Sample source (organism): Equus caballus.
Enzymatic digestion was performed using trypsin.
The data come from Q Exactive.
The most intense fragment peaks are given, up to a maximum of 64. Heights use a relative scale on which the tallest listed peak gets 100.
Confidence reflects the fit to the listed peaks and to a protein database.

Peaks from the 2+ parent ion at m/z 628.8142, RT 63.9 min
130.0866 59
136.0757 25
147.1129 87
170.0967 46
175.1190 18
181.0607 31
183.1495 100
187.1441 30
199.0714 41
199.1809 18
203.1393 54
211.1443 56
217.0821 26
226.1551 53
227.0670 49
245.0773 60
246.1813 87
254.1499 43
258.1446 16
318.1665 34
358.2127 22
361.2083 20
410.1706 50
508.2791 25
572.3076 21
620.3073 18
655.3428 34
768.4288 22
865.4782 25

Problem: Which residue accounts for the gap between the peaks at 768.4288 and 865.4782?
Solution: Delta = 97.0494; match: proline (P) (residue mass 97.0528).

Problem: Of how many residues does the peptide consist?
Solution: Number of residues: 10.

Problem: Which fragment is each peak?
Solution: 147.1129 y1; 246.1813 y2; 361.2083 y3; 508.2791 y4; 655.3428 y5; 768.4288 y6; 865.4782 y7; 245.0773 b2; 130.0866 y1-NH3; 227.0670 b2-H2O; 217.0821 a2; 183.1495 int PL-CO; 211.1443 int PL; 358.2127 int FPL; 410.1706 int FFD; 620.3073 int PLFFD

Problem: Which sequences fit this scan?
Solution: EDFPLFFDVK
Conf.: 99%

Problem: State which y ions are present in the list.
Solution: y1, y2, y3, y4, y5, y6 and y7.

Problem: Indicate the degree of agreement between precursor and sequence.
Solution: Theory gives m/z 628.8135; the error is then +1.1 ppm.